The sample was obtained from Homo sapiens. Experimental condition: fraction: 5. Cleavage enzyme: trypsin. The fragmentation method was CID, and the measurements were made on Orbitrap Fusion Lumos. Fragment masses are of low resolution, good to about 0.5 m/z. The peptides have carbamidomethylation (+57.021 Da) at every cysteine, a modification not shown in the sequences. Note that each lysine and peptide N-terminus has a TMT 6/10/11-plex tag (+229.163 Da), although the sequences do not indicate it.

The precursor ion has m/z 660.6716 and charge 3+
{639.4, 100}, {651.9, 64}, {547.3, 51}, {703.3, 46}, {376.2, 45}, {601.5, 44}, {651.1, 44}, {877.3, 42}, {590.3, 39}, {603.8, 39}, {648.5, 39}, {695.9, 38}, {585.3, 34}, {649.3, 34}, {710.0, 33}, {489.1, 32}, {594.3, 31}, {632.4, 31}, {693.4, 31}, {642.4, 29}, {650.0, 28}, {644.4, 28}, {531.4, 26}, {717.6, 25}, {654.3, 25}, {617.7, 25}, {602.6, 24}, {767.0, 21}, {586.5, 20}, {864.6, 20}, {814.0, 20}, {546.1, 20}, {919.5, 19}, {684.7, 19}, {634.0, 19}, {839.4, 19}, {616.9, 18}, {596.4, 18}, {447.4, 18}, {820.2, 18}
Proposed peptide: FTQEEWNLLSEAQR
Match confidence: 60%
Other contenders: another sequence or form 40%
Measured neutral mass: 1978.993 Da
Assigned peaks: {"590.3": "y5", "639.4": "b8(2+)", "695.9": "b9(2+)", "703.3": "y6", "839.4": "b12(2+)", "864.6": "b5"}